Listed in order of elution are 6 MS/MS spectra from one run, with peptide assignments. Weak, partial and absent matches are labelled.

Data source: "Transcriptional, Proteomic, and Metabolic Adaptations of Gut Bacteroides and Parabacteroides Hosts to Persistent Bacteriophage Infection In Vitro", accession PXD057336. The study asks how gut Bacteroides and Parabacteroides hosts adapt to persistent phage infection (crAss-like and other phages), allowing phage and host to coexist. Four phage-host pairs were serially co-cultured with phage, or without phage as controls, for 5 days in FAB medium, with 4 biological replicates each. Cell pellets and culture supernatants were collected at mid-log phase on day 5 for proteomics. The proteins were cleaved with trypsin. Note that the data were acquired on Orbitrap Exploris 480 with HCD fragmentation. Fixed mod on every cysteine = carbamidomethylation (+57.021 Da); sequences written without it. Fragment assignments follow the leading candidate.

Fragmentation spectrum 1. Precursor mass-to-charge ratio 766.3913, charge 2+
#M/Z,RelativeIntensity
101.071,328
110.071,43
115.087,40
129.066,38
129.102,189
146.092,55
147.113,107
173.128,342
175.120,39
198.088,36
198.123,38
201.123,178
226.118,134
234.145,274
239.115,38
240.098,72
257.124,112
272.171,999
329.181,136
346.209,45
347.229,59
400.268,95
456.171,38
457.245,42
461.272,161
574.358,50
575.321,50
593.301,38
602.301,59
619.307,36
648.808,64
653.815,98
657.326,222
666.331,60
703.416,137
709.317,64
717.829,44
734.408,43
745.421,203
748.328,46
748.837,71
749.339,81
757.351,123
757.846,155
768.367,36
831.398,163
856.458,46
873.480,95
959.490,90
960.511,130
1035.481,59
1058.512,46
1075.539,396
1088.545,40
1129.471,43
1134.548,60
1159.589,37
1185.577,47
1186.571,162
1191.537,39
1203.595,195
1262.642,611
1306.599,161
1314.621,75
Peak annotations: [(101.071, "imm Q"), (129.102, "y1-H2O"), (147.113, "y1"), (173.128, "a2"), (201.123, "b2"), (234.145, "y2"), (329.181, "b3"), (347.229, "y3"), (457.245, "b4"), (461.272, "y4"), (574.358, "y5"), (593.301, "y11-H2O++"), (602.301, "y11++"), (657.326, "y12-H2O++"), (666.331, "y12++"), (745.421, "y7"), (856.458, "y8-NH3"), (873.480, "y8"), (960.511, "y9"), (1058.512, "y10-NH3"), (1075.539, "y10"), (1185.577, "y11-H2O"), (1186.571, "y11-NH3"), (1203.595, "y11"), (1314.621, "y12-NH3")]
Peptide: SLQQN[Deamidated]SQGNINISK 99%

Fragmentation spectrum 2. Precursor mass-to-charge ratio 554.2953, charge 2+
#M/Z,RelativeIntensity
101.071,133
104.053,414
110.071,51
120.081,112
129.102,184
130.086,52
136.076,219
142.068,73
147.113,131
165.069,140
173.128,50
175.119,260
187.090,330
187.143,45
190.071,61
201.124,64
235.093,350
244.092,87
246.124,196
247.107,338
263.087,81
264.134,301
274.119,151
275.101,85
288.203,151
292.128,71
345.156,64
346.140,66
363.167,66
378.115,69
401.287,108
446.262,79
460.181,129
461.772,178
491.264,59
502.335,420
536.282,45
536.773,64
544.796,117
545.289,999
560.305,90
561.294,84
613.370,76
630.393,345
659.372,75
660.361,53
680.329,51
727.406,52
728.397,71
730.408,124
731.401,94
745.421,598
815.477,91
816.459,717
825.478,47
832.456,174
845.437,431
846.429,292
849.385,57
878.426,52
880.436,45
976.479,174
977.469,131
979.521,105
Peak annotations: [(101.071, "a1"), (136.076, "imm Y"), (175.119, "y1"), (244.092, "N[Deamidated]Q internal"), (264.134, "a2"), (274.119, "b2-H2O"), (275.101, "b2-NH3"), (288.203, "y2"), (292.128, "b2"), (345.156, "b3-H2O"), (346.140, "b3-NH3"), (363.167, "b3"), (401.287, "y3"), (460.181, "b4-H2O"), (502.335, "y4"), (545.289, "parent-H2O++"), (613.370, "y5-NH3"), (630.393, "y5"), (727.406, "y6-H2O"), (728.397, "y6-NH3"), (745.421, "y6"), (816.459, "y7"), (979.521, "y8")]
Peptide: QYAN[Deamidated]QTLLR 99%

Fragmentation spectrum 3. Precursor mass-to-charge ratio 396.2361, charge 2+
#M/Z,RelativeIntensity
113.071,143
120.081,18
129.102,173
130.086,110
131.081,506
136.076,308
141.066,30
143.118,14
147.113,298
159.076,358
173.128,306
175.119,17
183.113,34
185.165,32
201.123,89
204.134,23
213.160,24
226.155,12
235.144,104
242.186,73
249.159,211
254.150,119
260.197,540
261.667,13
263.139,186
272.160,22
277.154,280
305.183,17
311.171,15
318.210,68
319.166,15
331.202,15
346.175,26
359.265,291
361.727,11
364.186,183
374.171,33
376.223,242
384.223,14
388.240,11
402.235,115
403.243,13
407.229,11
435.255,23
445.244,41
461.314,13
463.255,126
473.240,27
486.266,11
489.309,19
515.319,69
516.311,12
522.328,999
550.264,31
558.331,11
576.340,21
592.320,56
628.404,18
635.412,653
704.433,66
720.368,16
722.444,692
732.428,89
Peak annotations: [(129.102, "y1-H2O"), (130.086, "y1-NH3"), (136.076, "imm Y"), (147.113, "y1"), (204.134, "y2"), (249.159, "a2"), (277.154, "b2"), (305.183, "y3"), (384.223, "y4-H2O"), (402.235, "y4"), (515.319, "y5"), (628.404, "y6")]
Peptide: YLIPTGK 95%

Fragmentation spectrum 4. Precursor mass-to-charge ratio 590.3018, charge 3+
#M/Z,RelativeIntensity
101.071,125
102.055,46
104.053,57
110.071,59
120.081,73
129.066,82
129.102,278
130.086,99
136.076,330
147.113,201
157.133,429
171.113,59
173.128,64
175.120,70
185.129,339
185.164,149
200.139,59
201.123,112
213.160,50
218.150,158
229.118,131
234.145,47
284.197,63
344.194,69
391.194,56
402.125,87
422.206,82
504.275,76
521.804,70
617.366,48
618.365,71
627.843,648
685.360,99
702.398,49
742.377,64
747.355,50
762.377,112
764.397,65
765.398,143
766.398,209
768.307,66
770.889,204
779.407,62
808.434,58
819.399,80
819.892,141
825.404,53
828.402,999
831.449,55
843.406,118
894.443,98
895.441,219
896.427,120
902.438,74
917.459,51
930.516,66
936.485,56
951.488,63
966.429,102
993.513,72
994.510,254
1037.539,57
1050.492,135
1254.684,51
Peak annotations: [(102.055, "imm E"), (129.102, "y1-H2O"), (130.086, "y1-NH3"), (147.113, "y1"), (200.139, "y2-H2O"), (201.123, "a2"), (218.150, "y2"), (229.118, "b2"), (402.125, "N[Deamidated]GND internal"), (521.804, "y10++"), (627.843, "y12++"), (685.360, "y13++"), (742.377, "y14++"), (762.377, "y15-NH3++"), (770.889, "y15++"), (819.399, "y16-H2O++"), (819.892, "y16-NH3++"), (828.402, "y16++"), (1050.492, "b10-NH3"), (1254.684, "y12")]
Peptide: IN[Deamidated]GNDPDAIRGALNEAK 99%

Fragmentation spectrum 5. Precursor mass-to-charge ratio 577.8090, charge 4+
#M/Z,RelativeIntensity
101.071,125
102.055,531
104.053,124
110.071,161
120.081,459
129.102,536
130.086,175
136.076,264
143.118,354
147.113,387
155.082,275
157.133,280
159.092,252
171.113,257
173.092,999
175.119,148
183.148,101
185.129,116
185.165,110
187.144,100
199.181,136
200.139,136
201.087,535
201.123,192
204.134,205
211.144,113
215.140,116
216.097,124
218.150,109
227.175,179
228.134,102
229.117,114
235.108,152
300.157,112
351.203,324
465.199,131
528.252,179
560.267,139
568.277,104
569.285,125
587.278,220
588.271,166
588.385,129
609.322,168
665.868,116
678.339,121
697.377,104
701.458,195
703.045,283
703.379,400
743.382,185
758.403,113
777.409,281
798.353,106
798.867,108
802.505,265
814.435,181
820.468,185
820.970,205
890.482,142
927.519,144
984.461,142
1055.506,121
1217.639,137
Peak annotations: [(102.055, "imm E"), (110.071, "imm H"), (129.102, "y1-H2O"), (130.086, "y1-NH3"), (147.113, "y1"), (173.092, "a2"), (200.139, "y2-H2O"), (201.087, "b2"), (201.123, "y2-NH3"), (218.150, "y2"), (300.157, "EGI internal"), (609.322, "y11++"), (665.868, "y12++"), (701.458, "y6"), (703.045, "y19+++"), (703.379, "y19+++ 13C"), (802.505, "y7"), (820.468, "y15++"), (820.970, "y15++ 13C"), (1217.639, "y11")]
Peptide: AEGICHPIVLGNDETIEKLAK selected as M+1 90%

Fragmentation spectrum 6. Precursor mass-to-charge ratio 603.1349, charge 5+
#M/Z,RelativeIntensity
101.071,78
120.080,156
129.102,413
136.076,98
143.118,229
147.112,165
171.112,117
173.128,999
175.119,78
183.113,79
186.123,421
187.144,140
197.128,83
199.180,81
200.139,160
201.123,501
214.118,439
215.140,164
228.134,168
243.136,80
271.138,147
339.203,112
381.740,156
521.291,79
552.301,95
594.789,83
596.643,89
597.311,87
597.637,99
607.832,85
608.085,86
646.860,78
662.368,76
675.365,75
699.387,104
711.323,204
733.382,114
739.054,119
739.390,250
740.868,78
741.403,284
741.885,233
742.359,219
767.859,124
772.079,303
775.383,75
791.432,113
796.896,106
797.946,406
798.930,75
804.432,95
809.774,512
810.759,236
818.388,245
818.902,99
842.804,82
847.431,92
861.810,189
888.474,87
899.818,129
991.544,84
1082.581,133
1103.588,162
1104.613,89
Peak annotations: [(101.071, "imm Q"), (129.102, "y1-H2O"), (147.112, "y1"), (173.128, "a2"), (183.113, "b2-H2O"), (201.123, "b2"), (271.138, "NGV internal"), (381.740, "y7++"), (521.291, "y5"), (552.301, "y10++"), (607.832, "y11-NH3++"), (646.860, "b12-H2O++"), (739.054, "y19+++"), (739.390, "y19+++ 13C"), (772.079, "y20+++"), (809.774, "y21+++"), (842.804, "y22+++"), (861.810, "y23+++"), (899.818, "y24+++"), (1103.588, "y10")]
Peptide: SLLNGVLVQDRDLNIEKPEDLKTATTK selected as M+1 70% / SLLN[Deamidated]GVLVQDRDLNIEKPEDLKTATTK 15%